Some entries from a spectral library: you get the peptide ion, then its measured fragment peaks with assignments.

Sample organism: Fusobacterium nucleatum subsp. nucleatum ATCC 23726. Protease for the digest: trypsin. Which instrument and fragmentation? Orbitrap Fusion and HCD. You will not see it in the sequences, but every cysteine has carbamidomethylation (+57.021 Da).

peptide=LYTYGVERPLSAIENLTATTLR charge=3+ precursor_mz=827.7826
(173.448, 117)
(173.458, 123)
(175.119, 183) "y1"
(197.129, 90)
(233.165, 126)
(237.124, 163) "int YT-28"
(249.160, 948) "a2"
(265.119, 107) "int YT"
(277.155, 803) "b2"
(360.192, 141) "b3-18"
(378.203, 129) "b3"
(424.224, 183)
(475.288, 81)
(490.300, 106) "y4"
(561.337, 200) "y5"
(662.385, 490) "y6"
(663.345, 84)
(775.469, 115) "y7"
(833.458, 222)
(889.513, 291) "y8"
(893.001, 95) "y16^2+"
(893.500, 114) "y16^2+ M+1"
(942.531, 83) "y17^2+"
(948.485, 297)
(962.533, 98) "y18-17^2+"
(971.045, 365) "y18^2+"
(971.546, 513) "y18^2+ M+1"
(1018.555, 252) "y9"
(1052.575, 313) "y19^2+"
(1053.078, 492) "y19^2+ M+1"
(1081.588, 129)
(1094.591, 133) "y20-17^2+"
(1103.099, 555) "y20^2+"
(1103.601, 999) "y20^2+ M+1"
(1118.590, 322)
(1185.132, 142)
(1231.677, 87)
(1351.711, 98)
(1499.844, 147) "y14"
(1500.849, 148) "y14 M+1"
Estimated probability: 99%

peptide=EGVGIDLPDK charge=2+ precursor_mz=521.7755
(102.055, 69) "a1"
(110.071, 103)
(120.081, 198)
(129.102, 305) "y1-18"
(130.086, 138) "y1-17"
(143.118, 242) "int GI-28"
(147.113, 283) "y1"
(159.077, 60) "a2"
(169.061, 146) "b2-18"
(171.113, 104) "int GI"
(173.129, 255)
(187.072, 238) "b2"
(187.144, 110)
(213.087, 128) "int PD"
(215.139, 72)
(226.119, 86)
(240.135, 204)
(262.140, 154) "y2"
(268.130, 174) "b3-18"
(286.140, 235) "b3"
(294.182, 100)
(325.151, 155) "b4-18"
(341.183, 105) "y3-18"
(354.214, 70)
(358.209, 105)
(359.193, 999) "y3"
(380.194, 86)
(410.241, 73)
(442.278, 103)
(472.277, 236) "y4"
(563.258, 178)
(587.305, 291) "y5"
(634.295, 169)
(711.416, 74)
(719.385, 120)
(729.409, 87)
(747.380, 100)
(757.410, 336) "y7"
(844.435, 210)
(858.484, 60)
Estimated probability: 99%

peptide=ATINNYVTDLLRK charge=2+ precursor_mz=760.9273
(129.102, 384) "y1-18"
(130.086, 150) "y1-17"
(136.076, 434) "imm. Y"
(143.118, 156)
(145.097, 141) "a2"
(147.113, 218) "y1"
(171.113, 124)
(173.092, 212) "b2"
(173.455, 388)
(175.119, 185)
(187.144, 178) "int TI-28"
(197.129, 126) "int TI-18"
(199.181, 906) "int LL-28"
(215.139, 179) "int TI"
(227.176, 639) "int LL"
(228.134, 243) "int IN"
(229.093, 215) "int NN"
(262.140, 124)
(268.166, 289) "b3-18"
(392.157, 207) "int NNY"
(401.287, 119)
(529.383, 480) "y4"
(617.360, 189)
(644.410, 225) "y5"
(716.431, 200)
(718.399, 171)
(745.458, 857) "y6"
(844.526, 999) "y7"
(879.494, 129)
(976.497, 130)
(1007.589, 593) "y8"
(1104.603, 120) "y9-17"
(1107.564, 135)
(1108.576, 187)
(1121.630, 459) "y9"
(1195.621, 266)
(1218.650, 243)
(1235.675, 550) "y10"
(1246.642, 138)
(1294.682, 136)
Estimated probability: 98%

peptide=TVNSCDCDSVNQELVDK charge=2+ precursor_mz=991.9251
(173.129, 844) "a2"
(173.451, 139)
(175.119, 104)
(201.124, 386) "b2"
(202.083, 209) "int NS"
(243.109, 95) "int NQ"
(262.140, 508) "y2"
(276.066, 118) "int CD"
(315.167, 153) "b3"
(344.103, 70) "int NSC-18"
(345.087, 84) "int SCD-18"
(361.209, 369) "y3"
(362.114, 85) "int NSC"
(363.098, 74) "int SCD"
(372.152, 144) "int NQE"
(402.200, 72) "b4"
(460.115, 114)
(468.209, 79)
(474.294, 300) "y4"
(477.141, 117) "int NSCD"
(485.238, 101) "int NQEL"
(551.124, 64) "int CDCD"
(603.336, 192) "y5"
(714.369, 107) "y6-17"
(731.396, 112) "y6"
(766.412, 122)
(825.428, 358)
(828.418, 110) "y7-17"
(845.439, 473) "y7"
(927.458, 206)
(944.507, 148) "y8"
(972.550, 999)
(1011.493, 495)
(1031.540, 314) "y9"
(1146.567, 227) "y10"
(1219.672, 138)
(1306.599, 180) "y11"
(1421.626, 213) "y12"
(1581.663, 76) "y13"
(1668.692, 77) "y14"
Estimated probability: 99%